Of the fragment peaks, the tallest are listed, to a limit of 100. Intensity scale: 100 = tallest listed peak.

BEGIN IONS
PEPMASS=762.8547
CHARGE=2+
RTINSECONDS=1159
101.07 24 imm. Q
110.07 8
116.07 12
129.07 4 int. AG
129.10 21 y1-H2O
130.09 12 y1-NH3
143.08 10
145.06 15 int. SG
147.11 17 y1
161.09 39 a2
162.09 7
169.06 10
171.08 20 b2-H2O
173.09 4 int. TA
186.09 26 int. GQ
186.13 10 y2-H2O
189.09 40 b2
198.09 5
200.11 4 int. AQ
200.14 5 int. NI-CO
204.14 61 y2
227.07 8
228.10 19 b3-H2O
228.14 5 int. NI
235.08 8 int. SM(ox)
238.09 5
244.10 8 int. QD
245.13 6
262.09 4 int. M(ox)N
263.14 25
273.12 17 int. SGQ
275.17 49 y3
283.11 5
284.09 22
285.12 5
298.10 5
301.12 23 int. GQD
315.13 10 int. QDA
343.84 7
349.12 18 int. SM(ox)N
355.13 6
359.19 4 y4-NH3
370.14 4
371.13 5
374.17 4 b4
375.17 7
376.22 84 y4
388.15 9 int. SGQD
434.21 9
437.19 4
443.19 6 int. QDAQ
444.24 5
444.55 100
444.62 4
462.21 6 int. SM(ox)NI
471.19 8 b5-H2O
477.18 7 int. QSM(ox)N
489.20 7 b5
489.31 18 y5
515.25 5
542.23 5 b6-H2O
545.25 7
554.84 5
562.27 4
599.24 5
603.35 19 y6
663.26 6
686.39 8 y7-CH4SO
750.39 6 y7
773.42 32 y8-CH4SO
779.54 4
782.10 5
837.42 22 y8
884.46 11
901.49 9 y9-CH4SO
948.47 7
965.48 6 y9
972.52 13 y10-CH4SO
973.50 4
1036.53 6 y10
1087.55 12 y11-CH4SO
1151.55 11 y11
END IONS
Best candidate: TSGQDAQSM(ox)NITAGK, probability 0.99
Modifications: oxidation on M9
Elemental formula: C59H101N19O26S
Calculated mass: 1523.6886 Da
Mass error: +4.1 ppm
Matched intensity: 69%
Bonds covered: 12 of 14
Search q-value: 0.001
Species: Haloferax volcanii
Order not fixed by the main ion series: T1-S2, G3-Q4

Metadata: The sample analysed here came from Haloferax volcanii. Conditions of this sample: material: cytoplasmic extract, nickel affinity eluate; extract: His6-tag co-affinity isolation, tryptic digest. Cleavage enzyme: trypsin. The instrument was LTQ Orbitrap Velos, and the fragmentation method was HCD.